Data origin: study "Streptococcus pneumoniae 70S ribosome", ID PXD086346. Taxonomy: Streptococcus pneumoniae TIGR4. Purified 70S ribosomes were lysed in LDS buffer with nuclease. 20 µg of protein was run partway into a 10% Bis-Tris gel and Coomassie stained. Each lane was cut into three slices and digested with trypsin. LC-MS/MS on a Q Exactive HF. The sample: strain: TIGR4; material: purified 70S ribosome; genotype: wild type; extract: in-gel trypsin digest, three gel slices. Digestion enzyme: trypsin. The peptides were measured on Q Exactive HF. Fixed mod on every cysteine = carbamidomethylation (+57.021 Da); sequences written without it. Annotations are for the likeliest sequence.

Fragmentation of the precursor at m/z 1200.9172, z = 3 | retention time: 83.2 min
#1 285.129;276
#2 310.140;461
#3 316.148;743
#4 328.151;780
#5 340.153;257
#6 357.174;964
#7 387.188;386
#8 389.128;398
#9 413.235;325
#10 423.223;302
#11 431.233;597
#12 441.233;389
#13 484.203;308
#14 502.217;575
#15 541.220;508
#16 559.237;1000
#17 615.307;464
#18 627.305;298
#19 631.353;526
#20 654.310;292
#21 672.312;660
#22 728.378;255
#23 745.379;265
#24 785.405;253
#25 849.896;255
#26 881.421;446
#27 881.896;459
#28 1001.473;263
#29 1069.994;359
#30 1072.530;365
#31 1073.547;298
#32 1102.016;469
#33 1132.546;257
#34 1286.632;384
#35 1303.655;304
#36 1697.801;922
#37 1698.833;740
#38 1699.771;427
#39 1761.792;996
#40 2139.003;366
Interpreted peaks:
- int(PET-H2O), 310.140
- b3, 316.148
- int(PET), 328.151
- int(DIQ), 357.174
- int(SGEI), 387.188
- int(DSGE), 389.128
- int(GEII), 413.235
- y3, 431.233
- int(IPET), 441.233
- b5-H2O, 541.220
- b5, 559.237
- y5, 631.353
- b6-H2O, 654.310
- b6, 672.312
- y6-NH3, 728.378
- b7, 785.405
- y15++, 881.421
- b12, 1286.632
- y15, 1761.792
Matches:
- SDIQDILDSGEIIPETLPSQM[Oxidation]TEAQQNTVHFK	90%
Modified residues: oxidation on M21; Formula: C154H246N40O57S; Theoretical neutral mass: 3599.7301 Da; Share of listed intensity explained: 56%; Backbone bonds with an ion: 8 of 31; Protein match: PTS system glucose-specific EIICBA component (exp5, P35595); Location: 543-574